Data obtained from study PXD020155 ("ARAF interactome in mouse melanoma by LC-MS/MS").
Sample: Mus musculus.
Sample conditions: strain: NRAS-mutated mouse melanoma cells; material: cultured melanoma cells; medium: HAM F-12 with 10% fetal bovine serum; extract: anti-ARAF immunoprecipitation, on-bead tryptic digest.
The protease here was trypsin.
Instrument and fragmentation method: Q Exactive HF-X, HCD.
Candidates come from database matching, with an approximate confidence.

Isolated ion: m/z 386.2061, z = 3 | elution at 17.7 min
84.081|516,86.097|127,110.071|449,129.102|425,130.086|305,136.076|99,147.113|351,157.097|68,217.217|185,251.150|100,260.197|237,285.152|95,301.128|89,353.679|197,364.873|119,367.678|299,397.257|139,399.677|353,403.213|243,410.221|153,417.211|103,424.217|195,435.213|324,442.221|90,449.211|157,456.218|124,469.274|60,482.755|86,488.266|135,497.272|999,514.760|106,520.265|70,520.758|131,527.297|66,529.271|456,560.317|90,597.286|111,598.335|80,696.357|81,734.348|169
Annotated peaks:
y1	147.113
y2	260.197
y3	397.257
y4	560.317
y8 2+	529.271
b2	157.097
b5	597.286
b7 2+	449.211
y1-NH3	130.086
y8-CH4SO 2+	497.272
y8-NH3 2+	520.758
b4-H2O	442.221
b6-CH4SO	696.357
a2	129.102
prec-CH4SO 3+	364.873
immonium K-NH3	84.081
immonium L/I	86.097
immonium H	110.071
immonium Y	136.076
Plausible peptides:
  VGM[+15.9949]RHYHLK, 99%
Calculated mass: 1155.5971 Da
Mass error: -0.6 ppm
Matched intensity: 60%
Bonds covered: 6 of 8
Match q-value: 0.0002
Neutral mass: 1155.596 Da